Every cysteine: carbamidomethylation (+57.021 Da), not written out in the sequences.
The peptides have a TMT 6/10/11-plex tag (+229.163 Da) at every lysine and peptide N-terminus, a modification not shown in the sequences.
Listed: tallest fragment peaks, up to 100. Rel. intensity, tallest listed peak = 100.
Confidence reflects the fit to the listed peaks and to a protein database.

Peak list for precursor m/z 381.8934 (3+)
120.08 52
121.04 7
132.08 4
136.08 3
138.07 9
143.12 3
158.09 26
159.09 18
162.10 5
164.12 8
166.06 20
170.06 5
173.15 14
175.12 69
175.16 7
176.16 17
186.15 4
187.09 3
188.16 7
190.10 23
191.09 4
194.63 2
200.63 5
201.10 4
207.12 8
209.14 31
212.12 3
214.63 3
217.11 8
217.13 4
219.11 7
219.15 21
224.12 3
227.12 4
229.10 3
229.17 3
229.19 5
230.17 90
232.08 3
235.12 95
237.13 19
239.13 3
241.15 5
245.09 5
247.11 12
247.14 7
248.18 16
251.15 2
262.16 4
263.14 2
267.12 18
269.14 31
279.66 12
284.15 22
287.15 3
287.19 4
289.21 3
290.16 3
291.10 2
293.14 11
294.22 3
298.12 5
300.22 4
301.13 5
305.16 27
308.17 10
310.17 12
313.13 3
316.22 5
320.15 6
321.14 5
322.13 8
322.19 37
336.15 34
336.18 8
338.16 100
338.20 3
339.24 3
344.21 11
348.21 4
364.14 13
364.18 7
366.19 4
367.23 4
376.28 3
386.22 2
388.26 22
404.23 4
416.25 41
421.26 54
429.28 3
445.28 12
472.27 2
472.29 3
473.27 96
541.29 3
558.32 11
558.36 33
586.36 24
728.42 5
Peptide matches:
* WGLHVFR (firm)
Mods: only the fixed ones | Molecular formula: C53[13C]4H83N14[15N]O10 | Precursor error: +2.8 ppm | Explained intensity: 45% | Bonds covered: 6 of 6 | Neutral mass: 1142.658 Da
Fragment annotation: 120.08 Imm-F, 158.09 y1-NH3, 159.09 Imm-W, 175.12 y1, 230.17 intact tag, 279.66 y4 2+, 305.16 y2-NH3, 308.17 int GLH, 322.19 y2, 388.26 a1, 404.23 y3-NH3, 416.25 b1, 421.26 y3, 445.28 a2, 473.27 b2, 541.29 y4-NH3, 558.32 y4, 558.36 a3, 586.36 b3, 728.42 y6

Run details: The specimen is from Mus musculus. The sample: material: spinal cord, Triton X-100 insoluble fraction; extract: 0.5% Triton X-100 insoluble fraction. Proteolysis was carried out with trypsin. The instrument in this experiment was Orbitrap Fusion Lumos.